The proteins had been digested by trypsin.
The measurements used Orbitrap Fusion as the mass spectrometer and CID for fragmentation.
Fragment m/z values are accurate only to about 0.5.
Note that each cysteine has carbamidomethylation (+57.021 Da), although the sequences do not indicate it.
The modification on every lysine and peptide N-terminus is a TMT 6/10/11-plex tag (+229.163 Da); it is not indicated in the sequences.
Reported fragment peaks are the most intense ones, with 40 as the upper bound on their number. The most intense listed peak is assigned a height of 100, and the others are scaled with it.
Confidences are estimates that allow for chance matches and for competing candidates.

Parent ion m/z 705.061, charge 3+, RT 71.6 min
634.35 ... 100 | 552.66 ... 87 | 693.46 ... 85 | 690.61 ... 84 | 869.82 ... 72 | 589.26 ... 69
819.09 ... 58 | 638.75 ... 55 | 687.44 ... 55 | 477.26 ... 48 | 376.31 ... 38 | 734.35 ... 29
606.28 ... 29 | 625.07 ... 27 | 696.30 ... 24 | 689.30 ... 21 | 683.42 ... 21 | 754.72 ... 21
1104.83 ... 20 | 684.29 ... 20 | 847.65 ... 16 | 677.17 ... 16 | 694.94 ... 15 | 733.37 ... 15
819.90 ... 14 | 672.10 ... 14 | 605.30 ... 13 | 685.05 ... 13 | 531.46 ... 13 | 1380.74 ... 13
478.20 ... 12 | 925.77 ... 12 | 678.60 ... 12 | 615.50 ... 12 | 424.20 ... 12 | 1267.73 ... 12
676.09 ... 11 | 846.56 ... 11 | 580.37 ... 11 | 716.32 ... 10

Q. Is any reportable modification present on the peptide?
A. No modifications to list.

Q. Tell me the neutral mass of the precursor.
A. First m/z − 1.00728, then × 3: 2112.161 Da.

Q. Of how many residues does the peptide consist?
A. The peptide is 14 residues long.

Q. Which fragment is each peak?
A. 376.31 y1, 1104.83 y8, 552.66 y8²⁺, 869.82 b13²⁺, 634.35 y9²⁺ or b8²⁺, 690.61 y10²⁺ or b9²⁺, 716.32 b4-NH3 or y5-NH3, 733.37 y5 or b4, 846.56 y6 or b5, 1267.73 y9 or b8, 1380.74 y10 or b9

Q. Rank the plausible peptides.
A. ENFILYEEIGRGSK - very high, 99%

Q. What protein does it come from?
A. Serine/threonine-protein kinase ULK4 (ULK4, Q96C45), residues 2 to 15.

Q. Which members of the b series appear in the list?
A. b13.